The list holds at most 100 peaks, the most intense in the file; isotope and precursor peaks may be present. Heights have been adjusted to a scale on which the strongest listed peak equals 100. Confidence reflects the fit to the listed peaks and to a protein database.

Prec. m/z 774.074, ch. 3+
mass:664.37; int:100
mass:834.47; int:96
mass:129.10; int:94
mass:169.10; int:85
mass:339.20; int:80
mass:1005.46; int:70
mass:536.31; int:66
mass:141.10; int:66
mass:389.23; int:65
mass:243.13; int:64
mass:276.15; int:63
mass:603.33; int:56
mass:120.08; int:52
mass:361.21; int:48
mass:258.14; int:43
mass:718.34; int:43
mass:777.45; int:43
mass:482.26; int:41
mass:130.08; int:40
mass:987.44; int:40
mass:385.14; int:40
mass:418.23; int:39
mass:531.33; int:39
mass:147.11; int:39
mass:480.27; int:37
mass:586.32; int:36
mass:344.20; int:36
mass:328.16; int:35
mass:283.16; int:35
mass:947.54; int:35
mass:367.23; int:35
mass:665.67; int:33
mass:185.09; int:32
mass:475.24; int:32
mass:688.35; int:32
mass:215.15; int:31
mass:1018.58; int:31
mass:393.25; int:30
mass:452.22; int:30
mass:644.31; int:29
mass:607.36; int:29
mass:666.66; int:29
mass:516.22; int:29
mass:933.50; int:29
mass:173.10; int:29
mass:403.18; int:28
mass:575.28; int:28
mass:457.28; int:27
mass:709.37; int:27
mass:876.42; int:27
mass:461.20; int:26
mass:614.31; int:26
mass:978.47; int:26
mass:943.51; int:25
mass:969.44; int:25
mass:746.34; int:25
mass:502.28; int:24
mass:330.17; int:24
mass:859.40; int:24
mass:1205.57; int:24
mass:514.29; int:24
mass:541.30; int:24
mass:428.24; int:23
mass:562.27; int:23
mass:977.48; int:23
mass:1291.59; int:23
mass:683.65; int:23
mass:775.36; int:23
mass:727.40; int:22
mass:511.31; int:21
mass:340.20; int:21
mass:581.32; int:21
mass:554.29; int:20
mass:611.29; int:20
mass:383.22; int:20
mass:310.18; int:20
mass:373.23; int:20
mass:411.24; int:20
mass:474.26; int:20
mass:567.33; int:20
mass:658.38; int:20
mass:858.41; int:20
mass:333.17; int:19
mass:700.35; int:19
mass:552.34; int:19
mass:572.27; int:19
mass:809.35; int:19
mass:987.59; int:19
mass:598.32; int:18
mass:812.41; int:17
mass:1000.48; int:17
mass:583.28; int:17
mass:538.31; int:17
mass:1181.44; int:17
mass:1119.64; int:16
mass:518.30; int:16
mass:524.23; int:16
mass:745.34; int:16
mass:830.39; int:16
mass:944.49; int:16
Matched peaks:
120.08  F immonium
129.10  y1-H2O
147.11  y1
258.14  y2-H2O
389.23  y3
518.30  y4-H2O
536.31  y4
603.33  b5
658.38  y13++
664.37  y6
718.34  b6
777.45  y7
834.47  y8
858.41  b8-H2O
859.40  b8-NH3
876.42  b8
947.54  y9
987.44  b9-H2O
1005.46  b9
1018.58  y10
1205.57  b11
Proposed peptides:
1. KMTLEDGTELSPALGIGAFLEK - 99%
Modifications: none
Molecular formula: C103H170N24O34S
Theoretical neutral mass: 2319.2032 Da
Matched intensity: 31%
Measured neutral mass: 2319.200 Da

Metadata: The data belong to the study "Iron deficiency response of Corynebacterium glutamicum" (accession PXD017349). The sample was obtained from Corynebacterium glutamicum ATCC 13032. Experimental condition: strain: ATCC 13032; genotype: wild type; material: cells; medium: glucose minimal medium; time: late exponential phase; treatment: regular iron; dose: 36 µM iron. Enzyme used for proteolysis: trypsin. Instrument of acquisition: TripleTOF 6600.